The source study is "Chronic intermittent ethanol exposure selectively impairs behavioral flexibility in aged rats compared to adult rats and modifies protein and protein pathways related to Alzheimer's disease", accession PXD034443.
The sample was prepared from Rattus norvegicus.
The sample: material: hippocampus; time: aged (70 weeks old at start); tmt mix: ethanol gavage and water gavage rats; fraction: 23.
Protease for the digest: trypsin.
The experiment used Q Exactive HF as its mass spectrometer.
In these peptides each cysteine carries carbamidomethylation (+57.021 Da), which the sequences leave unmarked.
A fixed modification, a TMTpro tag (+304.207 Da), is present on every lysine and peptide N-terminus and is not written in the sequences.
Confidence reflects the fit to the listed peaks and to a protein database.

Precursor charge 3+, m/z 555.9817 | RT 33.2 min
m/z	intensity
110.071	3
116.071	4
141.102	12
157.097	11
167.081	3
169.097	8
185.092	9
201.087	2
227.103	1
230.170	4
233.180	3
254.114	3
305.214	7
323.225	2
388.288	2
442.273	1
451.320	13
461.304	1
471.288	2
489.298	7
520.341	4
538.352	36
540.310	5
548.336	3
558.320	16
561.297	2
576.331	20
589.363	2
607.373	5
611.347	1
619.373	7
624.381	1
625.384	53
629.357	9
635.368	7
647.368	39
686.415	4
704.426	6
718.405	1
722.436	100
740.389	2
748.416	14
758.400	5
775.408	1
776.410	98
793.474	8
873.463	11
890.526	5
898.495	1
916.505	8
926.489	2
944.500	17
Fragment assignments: 722.436 -> y4, 776.410 -> b5, 625.384 -> y3, 647.368 -> b4, 538.352 -> y2, 576.331 -> b3, 944.500 -> b7, 558.320 -> b3-H2O, 748.416 -> a5, 451.320 -> y1, 141.102 -> internal PA-CO, 157.097 -> internal PS-CO, 873.463 -> b6, 185.092 -> internal PS, 629.357 -> b4-H2O, 169.097 -> internal PA, 916.505 -> a7, 793.474 -> y5, 619.373 -> a4, 305.214 -> cleaved tag, 489.298 -> b2, 704.426 -> y4-H2O, 890.526 -> y6, 758.400 -> b5-H2O, 607.373 -> y3-H2O, 520.341 -> y2-H2O, 548.336 -> a3, 167.081 -> internal PS-H2O, 201.087 -> internal AE, 471.288 -> b2-H2O, 926.489 -> b7-H2O, 461.304 -> a2, 227.103 -> internal EP
Putative IDs:
- PSSAEPAPSSK (confident)
Molecular formula: C60[13C]14H122N14[15N]4O24
Calculated monoisotopic mass: 1664.9230 Da
Precursor error: +0.1 ppm
Bonds covered: 9 of 10
Protein: Brain abundant, membrane attached signal protein 1 (Basp1, A0ABK0LPS0)
Location: 169-179
Organism: Rattus norvegicus
Neutral mass: 1664.923 Da